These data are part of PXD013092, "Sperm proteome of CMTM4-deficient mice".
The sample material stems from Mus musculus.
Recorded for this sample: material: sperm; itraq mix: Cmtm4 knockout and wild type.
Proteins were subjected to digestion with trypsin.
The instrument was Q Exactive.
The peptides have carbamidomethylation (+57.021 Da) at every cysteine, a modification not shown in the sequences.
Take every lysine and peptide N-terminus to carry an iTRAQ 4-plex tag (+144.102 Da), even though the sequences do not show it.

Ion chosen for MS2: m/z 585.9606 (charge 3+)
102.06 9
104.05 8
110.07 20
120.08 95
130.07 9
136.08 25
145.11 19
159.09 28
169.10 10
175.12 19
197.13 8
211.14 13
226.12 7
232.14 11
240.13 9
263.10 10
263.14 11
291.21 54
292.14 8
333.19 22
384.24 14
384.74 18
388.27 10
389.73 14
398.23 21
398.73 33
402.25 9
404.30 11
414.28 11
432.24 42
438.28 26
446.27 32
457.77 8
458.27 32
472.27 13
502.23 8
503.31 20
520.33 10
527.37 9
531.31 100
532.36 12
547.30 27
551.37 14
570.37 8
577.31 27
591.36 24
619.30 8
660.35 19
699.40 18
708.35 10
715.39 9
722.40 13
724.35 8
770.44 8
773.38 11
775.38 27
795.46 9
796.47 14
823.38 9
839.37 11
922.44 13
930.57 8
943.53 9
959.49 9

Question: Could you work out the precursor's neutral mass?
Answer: It comes to 1754.860 Da, via (m/z − 1.00728) × 3.

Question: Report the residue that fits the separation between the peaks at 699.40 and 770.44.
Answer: Taking the difference yields 71.04, in agreement with alanine (A), residue mass 71.04.

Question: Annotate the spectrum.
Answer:
175.12	y1
232.14	y2
333.19	y3
446.27	y4
577.31	y5
724.35	y6
839.37	y7
432.24	b3
531.31	b4
699.40	b6
770.44	b7
660.35	y6-CH4SO
775.38	y7-CH4SO
922.44	y8-CH4SO
503.31	a4
240.13	int(PAA)
502.23	int(PAAFD)
104.05	imm(M)
120.08	imm(F)
145.11	tag ion

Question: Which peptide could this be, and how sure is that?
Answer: MVGVPAAFDM[Oxidation]MLTGR
Estimated probability: 0.95
Not ruled out: MVGVPAAFDMM[Oxidation]LTGR, 0.05